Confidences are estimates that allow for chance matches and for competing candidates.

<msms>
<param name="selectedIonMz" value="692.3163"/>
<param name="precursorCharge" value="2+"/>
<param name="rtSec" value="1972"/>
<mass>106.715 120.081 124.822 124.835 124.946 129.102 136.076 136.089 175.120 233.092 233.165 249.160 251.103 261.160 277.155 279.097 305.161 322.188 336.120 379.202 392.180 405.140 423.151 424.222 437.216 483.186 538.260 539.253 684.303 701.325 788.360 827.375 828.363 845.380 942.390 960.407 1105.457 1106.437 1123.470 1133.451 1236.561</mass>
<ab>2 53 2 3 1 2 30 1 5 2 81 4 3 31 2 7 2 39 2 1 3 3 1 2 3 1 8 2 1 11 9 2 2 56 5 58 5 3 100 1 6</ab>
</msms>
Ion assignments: 175.12 y1 +R, 322.19 y2 +F, 437.22 y3 +D, 538.26 y4 +T, 701.33 y5 +Y, 788.36 y6 +S, 845.38 y7 +G, 960.41 y8 +D, 1123.47 y9 +Y, 1236.56 y10 +L, 261.16 b2 +FL, 424.22 b3 +Y, 539.25 b4 +D, 305.16 y2-NH3, 684.30 y5-NH3, 827.38 y7-H2O, 942.39 y8-H2O, 1105.46 y9-H2O, 1106.44 y9-NH3, 828.36 b7-H2O, 233.17 a2, 233.09 int SY-H2O, 249.16 int LY-CO, 251.10 int SY, 277.16 int LY, 279.10 int YD, 336.12 int YDG, 392.18 int LYD, 423.15 int YDGS, 120.08 F immonium, 136.08 Y immonium
Putative IDs:
* FLYDGSYTDFR: secure
Elemental formula: C65H86N14O20
Error: +2.7 ppm
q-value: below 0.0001
Source protein: S-adenosylmethionine:tRNA ribosyltransferase-isomerase (queA, F0RDQ5)
Organism: Cellulophaga lytica

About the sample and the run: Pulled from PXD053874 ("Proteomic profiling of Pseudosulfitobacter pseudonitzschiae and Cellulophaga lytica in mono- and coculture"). The study's record names Cellulophaga lytica and Pseudosulfitobacter pseudonitzschiae. Sample details: material: cells from agar colonies; medium: RMAR agar (1.2% agar). Peptides were generated by digestion with trypsin. Acquisition: HCD on Orbitrap Exploris 480.